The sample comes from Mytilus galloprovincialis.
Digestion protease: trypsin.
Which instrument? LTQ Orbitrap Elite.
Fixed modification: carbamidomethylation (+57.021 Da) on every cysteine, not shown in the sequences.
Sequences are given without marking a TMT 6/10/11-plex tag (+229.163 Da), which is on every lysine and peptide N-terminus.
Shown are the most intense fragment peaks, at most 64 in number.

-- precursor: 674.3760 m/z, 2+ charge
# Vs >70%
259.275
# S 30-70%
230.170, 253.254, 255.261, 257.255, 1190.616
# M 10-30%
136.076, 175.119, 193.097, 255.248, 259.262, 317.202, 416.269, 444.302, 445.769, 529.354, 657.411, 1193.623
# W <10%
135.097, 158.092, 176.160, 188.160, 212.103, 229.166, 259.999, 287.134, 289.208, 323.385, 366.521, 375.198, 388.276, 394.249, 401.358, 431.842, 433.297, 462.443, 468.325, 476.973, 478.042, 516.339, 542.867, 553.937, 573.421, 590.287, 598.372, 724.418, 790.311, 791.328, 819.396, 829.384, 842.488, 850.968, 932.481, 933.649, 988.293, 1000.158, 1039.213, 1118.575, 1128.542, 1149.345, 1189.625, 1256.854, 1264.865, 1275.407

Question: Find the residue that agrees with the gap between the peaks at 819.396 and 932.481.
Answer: Difference 113.085, in line with leucine or isoleucine (L/I) (residue mass 113.084).

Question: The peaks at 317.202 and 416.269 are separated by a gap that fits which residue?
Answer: It works out to 99.067, which fits valine (V) (residue mass 99.068).

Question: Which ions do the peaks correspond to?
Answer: y1 +R 175.119 | y3 +AE 375.198 | y5 +TN 590.287 | y7 +QT 819.396 | y8 +I 932.481 | b1 +S 317.202 | b2 +V 416.269 | b3 +I 529.354 | b4 +Q 657.411 | y1-17 158.092 | y2-17 287.134 | b6-17 842.488 | a1 289.208 | a2 388.276 | whole tag 230.170

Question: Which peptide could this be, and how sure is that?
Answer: SVIQTTNAER
Probability: 0.99
Alternative assignments: none found

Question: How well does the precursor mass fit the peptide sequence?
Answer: The calculated m/z comes out at 674.3751, for an error of +1.3 ppm.

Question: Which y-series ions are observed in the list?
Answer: y1, y3, y5, y7 and y8.

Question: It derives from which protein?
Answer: Phosphoacetylglucosamine mutase (MGAL_10B002635, A0A8B6DE11), residues 512 to 521.

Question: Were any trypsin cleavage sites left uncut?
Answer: None.